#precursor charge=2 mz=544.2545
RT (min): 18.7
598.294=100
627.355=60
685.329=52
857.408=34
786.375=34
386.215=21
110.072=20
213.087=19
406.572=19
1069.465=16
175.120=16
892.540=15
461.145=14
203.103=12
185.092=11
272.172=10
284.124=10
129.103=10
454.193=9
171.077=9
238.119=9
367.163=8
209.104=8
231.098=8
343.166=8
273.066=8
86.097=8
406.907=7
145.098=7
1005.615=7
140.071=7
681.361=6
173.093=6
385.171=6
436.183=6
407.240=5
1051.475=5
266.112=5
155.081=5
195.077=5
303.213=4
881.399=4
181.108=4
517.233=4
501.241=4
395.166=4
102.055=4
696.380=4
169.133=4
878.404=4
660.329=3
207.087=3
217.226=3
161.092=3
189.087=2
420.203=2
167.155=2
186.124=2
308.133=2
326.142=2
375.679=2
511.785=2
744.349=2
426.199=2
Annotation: {"y1+ +R": 175.120, "y2+ +P": 272.172, "y3+ +N": 386.215, "y4+ +D": 501.241, "y5+ +P": 598.294, "y6+ +S": 685.329, "y6++": 343.166, "y7+ +T": 786.375, "y8+ +A": 857.408, "b2+ +ET": 231.098, "y8-H2O++": 420.203, "b2-H2O+": 213.087, "b3-H2O+": 284.124, "b4-H2O+": 385.171, "a1+": 102.055, "a2+": 203.103, "int TA-CO": 145.098, "int TA-H2O": 155.081, "int TS-CO": 161.092, "int TS-H2O": 171.077, "int TA": 173.093, "int SP": 185.092, "int TS": 189.087}
ID: ETATSPDNPR (prob. 0.99)
Mods: none
Chemical formula: C43H70N14O19
Mass error: +0.3 ppm
Explained intensity: 55%
Bonds covered: 8 of 9
Protein match: Iroquois-class homeodomain protein IRX-3 (IRX3, P78415)
Precursor neutral mass: 1086.494 Da
Order taken from the database: E1-T2

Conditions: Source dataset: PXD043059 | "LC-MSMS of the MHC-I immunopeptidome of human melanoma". Sample source (organism): Homo sapiens. Recorded for this sample: extract: MHC class I immunoprecipitated peptides. These peptides were analyzed without prior protease digestion. The instrument used was orbitrap.